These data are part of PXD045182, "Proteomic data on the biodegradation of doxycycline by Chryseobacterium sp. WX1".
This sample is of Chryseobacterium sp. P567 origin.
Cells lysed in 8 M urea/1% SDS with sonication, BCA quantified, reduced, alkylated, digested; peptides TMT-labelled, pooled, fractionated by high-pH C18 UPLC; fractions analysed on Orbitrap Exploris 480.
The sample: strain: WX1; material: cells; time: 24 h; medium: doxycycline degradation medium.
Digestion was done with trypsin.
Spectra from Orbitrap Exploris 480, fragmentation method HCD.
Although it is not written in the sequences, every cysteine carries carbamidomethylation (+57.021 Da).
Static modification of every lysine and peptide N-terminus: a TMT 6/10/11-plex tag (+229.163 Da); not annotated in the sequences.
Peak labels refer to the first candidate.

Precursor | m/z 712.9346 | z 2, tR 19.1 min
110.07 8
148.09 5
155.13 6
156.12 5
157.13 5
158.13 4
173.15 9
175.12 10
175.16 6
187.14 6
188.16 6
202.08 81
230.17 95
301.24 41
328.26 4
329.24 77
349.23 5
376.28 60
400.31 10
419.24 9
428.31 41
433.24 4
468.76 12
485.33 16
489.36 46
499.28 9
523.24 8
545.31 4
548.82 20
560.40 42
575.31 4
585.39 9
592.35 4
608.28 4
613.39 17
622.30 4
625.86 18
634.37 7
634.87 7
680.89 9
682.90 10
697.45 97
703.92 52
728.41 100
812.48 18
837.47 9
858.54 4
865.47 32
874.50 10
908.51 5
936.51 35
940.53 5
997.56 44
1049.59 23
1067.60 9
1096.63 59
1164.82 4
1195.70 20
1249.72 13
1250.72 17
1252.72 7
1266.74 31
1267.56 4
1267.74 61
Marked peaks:
728.41	b5
697.45	y4
230.17	whole tag
329.24	b1
376.28	y1
1096.63	y8
489.36	y2
997.56	y7
560.40	y3
428.31	b2
301.24	a1
936.51	b7
865.47	b6
1049.59	b8
548.82	y8^2
812.48	y5
613.39	b4
485.33	b3
468.76	b7^2
400.31	a2
837.47	a6
585.39	a4
499.28	y7^2
110.07	imm H
349.23	y4^2
908.51	a7
433.24	b6^2
Interpretation: VVGQDHALK, probability 0.99
Modifications: only the fixed ones
Molecular formula: C58[13C]8H111N15[15N]2O17
Error: -0.5 ppm
Matched intensity: 66%
Cleavages seen: 8 of 8
Observed mass: 1423.855 Da
Residues whose order the peaks leave open: none